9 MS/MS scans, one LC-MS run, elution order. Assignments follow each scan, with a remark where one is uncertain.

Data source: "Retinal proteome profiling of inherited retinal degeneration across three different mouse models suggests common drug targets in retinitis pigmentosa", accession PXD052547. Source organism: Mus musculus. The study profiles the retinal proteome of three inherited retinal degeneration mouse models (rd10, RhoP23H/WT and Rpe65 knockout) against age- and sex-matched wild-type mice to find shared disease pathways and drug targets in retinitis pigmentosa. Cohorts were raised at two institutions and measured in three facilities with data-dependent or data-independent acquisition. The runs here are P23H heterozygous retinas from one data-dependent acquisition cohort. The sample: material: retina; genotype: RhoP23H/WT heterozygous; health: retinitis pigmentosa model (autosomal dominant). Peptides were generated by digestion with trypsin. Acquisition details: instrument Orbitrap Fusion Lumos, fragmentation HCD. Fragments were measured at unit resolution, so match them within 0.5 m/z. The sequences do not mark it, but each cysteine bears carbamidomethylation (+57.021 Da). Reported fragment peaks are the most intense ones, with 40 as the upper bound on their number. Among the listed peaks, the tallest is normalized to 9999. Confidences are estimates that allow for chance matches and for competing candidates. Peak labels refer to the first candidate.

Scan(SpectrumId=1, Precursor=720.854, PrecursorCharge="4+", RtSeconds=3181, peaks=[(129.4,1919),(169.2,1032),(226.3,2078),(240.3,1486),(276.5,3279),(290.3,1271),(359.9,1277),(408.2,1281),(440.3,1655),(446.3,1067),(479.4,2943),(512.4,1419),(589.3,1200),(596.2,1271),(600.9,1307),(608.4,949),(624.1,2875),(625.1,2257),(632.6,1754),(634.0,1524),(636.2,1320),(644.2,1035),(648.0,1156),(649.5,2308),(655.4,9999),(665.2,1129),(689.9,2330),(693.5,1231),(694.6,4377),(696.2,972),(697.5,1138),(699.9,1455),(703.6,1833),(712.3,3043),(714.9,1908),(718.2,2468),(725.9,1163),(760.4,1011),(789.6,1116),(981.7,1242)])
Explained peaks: 169.2 (b2); 240.3 (b3); 276.5 (y2); 408.2 (b5); 446.3 (y4); 479.4 (b6); 632.6 (y6); 760.4 (y7); 789.6 (b10)
Hits:
* APAPAAPAAAEPQAEAPAAAASSEQSVAVKE with a sodium ion in place of a proton (+21.982 Da); the site is not settled [toss-up]

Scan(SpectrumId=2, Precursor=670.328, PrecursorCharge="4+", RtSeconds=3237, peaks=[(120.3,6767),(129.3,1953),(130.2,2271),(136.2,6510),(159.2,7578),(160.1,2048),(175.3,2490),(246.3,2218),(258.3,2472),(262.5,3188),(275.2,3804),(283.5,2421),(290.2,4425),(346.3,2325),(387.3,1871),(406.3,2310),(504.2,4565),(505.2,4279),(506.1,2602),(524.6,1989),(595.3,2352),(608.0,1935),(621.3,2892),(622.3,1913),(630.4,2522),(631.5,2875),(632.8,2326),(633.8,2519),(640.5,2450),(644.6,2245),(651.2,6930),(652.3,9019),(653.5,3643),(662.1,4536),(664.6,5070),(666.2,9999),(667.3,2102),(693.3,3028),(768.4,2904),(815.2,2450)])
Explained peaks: none
Hits: unidentified

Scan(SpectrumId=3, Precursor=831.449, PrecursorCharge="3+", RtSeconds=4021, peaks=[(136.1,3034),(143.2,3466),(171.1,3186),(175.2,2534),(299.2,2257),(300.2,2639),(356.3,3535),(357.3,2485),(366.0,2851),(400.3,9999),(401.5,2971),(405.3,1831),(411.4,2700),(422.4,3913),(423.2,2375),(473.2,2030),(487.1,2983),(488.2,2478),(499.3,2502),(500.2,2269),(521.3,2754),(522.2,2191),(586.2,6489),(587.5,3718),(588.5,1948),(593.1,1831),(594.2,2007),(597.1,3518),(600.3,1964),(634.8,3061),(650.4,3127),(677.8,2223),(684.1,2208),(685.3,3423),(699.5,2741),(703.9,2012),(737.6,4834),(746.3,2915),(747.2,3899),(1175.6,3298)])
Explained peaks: 143.2 (b2); 175.2 (y1); 400.3 (y3); 401.5 (y3 iso1); 499.3 (y4); 521.3 (b5); 586.2 (y5); 597.1 (b11++); 650.4 (y11++); 699.5 (y6); 746.3 (y19+++); 1175.6 (y20++)
Hits:
* AAIHQILTENTPVFEQLSVPQR via the M+1 peak [likely]
* AAIHQILTEN[Deamidated]TPVFEQLSVPQR [long shot]
Taxon: Mus musculus

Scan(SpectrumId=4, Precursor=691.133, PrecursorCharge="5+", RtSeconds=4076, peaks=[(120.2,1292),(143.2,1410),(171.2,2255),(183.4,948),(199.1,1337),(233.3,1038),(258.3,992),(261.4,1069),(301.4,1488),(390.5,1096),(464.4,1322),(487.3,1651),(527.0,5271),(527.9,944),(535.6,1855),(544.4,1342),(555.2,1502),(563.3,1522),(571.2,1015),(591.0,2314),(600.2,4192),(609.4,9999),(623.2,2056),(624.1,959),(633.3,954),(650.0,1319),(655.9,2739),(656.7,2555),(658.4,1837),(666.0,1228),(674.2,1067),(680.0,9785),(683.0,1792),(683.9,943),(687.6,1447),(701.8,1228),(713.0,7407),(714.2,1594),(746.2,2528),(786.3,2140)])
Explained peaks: 464.4 (b8++); 487.3 (y4); 544.4 (b9++); 571.2 (a5); 600.2 (y5); 623.2 (y16+++); 658.4 (b11++); 680.0 (y18+++); 713.0 (y19+++); 786.3 (y6)
Hits:
* ANEFHDVNCEVVAVSVDSHFSHLAWINTPR via the M+1 peak [toss-up]
* ANEFHDVN[Deamidated]CEVVAVSVDSHFSHLAWINTPR [long shot]

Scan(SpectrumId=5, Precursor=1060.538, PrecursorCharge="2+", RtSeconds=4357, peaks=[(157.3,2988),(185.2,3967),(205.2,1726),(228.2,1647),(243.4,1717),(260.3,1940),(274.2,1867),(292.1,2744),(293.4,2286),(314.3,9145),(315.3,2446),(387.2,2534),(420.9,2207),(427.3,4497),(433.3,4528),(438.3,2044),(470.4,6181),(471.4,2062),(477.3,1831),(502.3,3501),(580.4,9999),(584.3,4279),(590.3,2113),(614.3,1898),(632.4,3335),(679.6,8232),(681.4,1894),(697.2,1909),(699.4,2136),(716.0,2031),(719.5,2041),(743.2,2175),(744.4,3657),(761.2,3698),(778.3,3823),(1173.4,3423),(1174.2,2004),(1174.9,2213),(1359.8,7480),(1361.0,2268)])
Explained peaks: 157.3 (a2); 185.2 (b2); 260.3 (y2); 314.3 (b3); 427.3 (b4); 470.4 (y4); 471.4 (y4 iso1); 584.3 (y5); 590.3 (b5); 681.4 (y6-H2O); 699.4 (y6); 719.5 (b6)
Hits:
* AIEIYEQVGAN[Deamidated]TMDNPLLK [long shot]
* AIEIYEQVGANTMDNPLLK via the M+1 peak [long shot]
* AIEIYEQ[Deamidated]VGANTMDNPLLK [long shot]
Taxon: Mus musculus

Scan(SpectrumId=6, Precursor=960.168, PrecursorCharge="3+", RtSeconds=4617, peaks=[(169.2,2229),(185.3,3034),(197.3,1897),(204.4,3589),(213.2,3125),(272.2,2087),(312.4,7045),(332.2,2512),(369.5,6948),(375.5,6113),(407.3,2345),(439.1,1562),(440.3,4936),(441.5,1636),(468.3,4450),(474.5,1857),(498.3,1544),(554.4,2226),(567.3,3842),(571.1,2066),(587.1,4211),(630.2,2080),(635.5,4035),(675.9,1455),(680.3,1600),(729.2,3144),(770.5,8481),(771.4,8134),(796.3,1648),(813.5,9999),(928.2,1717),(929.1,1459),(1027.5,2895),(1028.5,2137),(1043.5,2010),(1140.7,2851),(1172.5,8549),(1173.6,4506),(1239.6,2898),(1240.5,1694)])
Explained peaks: 204.4 (y2); 375.5 (y3); 407.3 (y7++); 474.5 (y4); 571.1 (y10++); 587.1 (y5 or b10++); 630.2 (b5); 635.5 (b11++); 729.2 (b6); 813.5 (y7); 928.2 (y8); 1027.5 (y9); 1028.5 (y9 iso1); 1043.5 (b9); 1140.7 (y10); 1172.5 (b10); 1173.6 (b10 iso1); 1239.6 (y11); 1240.5 (y11 iso1)
Hits:
* DYVDHVSQVEPVDGVVLVDPELVK[Carbamyl]GK [very likely]
Mods: carbamylation on K24 | Bond coverage: 13 of 25 | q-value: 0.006 | Taxon: Mus musculus

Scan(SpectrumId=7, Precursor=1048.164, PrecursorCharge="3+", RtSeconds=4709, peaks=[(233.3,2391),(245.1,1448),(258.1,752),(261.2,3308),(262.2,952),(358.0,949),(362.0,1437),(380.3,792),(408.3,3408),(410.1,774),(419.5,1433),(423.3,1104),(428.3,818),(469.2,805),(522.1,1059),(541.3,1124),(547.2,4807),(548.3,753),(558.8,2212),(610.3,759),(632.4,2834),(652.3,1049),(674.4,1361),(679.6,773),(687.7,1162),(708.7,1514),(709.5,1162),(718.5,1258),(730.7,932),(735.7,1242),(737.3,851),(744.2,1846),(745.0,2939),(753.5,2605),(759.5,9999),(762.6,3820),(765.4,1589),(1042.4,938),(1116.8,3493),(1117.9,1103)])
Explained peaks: 380.3 (y6++); 419.5 (y3); 547.2 (y4); 548.3 (y4 iso1); 558.8 (y9++); 610.3 (b11++); 674.4 (b12++); 753.5 (b14++); 759.5 (y6); 762.6 (y12++); 1116.8 (y9); 1117.9 (y9 iso1)
Hits:
* NSCISGERGEEQSAIPYFPFIPDQPFR via the M+1 peak [very likely]
Mods: only the fixed ones | Bond coverage: 8 of 26 | Taxon: Mus musculus

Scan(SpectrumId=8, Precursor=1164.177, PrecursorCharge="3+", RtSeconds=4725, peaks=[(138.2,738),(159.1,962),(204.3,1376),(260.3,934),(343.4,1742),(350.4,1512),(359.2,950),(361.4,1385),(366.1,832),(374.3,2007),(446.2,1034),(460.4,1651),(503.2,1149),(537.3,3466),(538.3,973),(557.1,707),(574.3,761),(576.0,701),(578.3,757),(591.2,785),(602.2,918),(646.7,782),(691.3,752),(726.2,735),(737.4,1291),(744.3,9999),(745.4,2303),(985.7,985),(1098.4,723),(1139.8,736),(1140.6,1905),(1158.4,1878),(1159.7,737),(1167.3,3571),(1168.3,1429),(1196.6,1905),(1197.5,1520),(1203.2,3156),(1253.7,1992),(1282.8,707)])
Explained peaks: 159.1 (immonium W); 260.3 (y2); 361.4 (b3); 374.3 (y3); 460.4 (b4); 537.3 (y4); 538.3 (y4 iso1); 574.3 (b5-NH3); 591.2 (b5); 737.4 (y6); 1140.6 (y9-H2O); 1167.3 (y21++)
Hits:
* SSWVMTCAYAPSGNFVACGGLDNM[Oxidation]CSIYNLK via the M+1 peak [very likely]
Mods: oxidation on M24 | Bond coverage: 8 of 30

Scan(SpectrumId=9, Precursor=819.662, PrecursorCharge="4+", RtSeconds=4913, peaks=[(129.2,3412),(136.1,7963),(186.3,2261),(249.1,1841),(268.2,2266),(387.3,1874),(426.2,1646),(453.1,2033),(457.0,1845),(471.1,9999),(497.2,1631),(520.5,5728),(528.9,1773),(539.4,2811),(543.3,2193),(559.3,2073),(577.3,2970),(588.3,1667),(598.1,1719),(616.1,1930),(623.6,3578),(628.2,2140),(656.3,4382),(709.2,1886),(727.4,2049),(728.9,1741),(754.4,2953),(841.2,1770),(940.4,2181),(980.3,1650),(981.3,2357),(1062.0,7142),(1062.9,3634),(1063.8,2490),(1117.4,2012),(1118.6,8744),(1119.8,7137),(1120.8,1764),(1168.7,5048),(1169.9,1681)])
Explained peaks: 136.1 (immonium Y); 543.3 (b5); 559.3 (y10++); 623.6 (y11++); 656.3 (b6); 727.4 (b7); 754.4 (y13++); 940.4 (b9); 980.3 (y17++); 1062.0 (y18++); 1117.4 (y10); 1118.6 (y19++)
Hits:
* VSVEQIANVVLYSSDYYVKPVASEETQEK via the M+1 peak [likely]
* VSVEQIAN[Deamidated]VVLYSSDYYVKPVASEETQEK [long shot]